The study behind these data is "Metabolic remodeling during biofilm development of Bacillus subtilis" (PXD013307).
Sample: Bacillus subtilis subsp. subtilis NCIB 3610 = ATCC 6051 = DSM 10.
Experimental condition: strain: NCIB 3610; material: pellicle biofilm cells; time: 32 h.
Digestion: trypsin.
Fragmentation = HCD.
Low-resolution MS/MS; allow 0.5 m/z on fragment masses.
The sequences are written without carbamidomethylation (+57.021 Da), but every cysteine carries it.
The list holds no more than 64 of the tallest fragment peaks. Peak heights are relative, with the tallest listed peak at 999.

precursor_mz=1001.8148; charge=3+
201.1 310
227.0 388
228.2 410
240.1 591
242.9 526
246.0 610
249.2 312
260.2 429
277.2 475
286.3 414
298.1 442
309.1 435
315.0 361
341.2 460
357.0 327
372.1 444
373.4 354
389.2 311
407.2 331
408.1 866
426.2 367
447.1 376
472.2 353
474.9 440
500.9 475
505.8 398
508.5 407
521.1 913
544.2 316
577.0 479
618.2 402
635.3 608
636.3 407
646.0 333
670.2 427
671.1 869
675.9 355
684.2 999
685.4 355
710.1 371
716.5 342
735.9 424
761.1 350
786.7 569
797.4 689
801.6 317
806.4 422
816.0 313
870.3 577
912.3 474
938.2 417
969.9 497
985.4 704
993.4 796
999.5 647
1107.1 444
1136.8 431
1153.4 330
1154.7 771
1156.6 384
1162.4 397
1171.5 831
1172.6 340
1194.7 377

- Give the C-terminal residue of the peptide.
  K, that is, lysine.

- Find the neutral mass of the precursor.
  3002.423 Da, from (m/z − 1.00728) × 3.

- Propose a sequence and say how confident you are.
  {"NGHVIYLDSATWYLSGGGLESM[Oxidation]TQM[Oxidation]IK": 0.99}

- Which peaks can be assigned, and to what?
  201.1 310 none
227.0 388 none
228.2 410 none
240.1 591 none
242.9 526 none
246.0 610 none
249.2 312 none
260.2 429 y2
277.2 475 none
286.3 414 none
298.1 442 none
309.1 435 b3
315.0 361 none
341.2 460 none
357.0 327 none
372.1 444 none
373.4 354 none
389.2 311 y3-H2O
407.2 331 y3
408.1 866 b4
426.2 367 none
447.1 376 none
472.2 353 none
474.9 440 none
500.9 475 none
505.8 398 none
508.5 407 none
521.1 913 none
544.2 316 none
577.0 479 none
618.2 402 none
635.3 608 none
636.3 407 none
646.0 333 none
670.2 427 none
671.1 869 none
675.9 355 none
684.2 999 b6
685.4 355 b6 13C
710.1 371 none
716.5 342 none
735.9 424 none
761.1 350 b13^2
786.7 569 none
797.4 689 b7
801.6 317 none
806.4 422 none
816.0 313 none
870.3 577 y7
912.3 474 b8
938.2 417 none
969.9 497 none
985.4 704 none
993.4 796 none
999.5 647 b9 or y8
1107.1 444 none
1136.8 431 none
1153.4 330 none
1154.7 771 none
1156.6 384 none
1162.4 397 none
1171.5 831 b11
1172.6 340 b11 13C
1194.7 377 none

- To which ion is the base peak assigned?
  Ion: b6. m/z: 684.2. Corresponds to the first 6 residues (NGHVIY), charge 1+.

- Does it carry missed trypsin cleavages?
  The peptide contains none.

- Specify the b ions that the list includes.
  b3, b4, b6, b7, b8, b11 and b13.

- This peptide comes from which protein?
  Petrobactin-binding protein YclQ (yclQ, P94421), residues 283 to 309.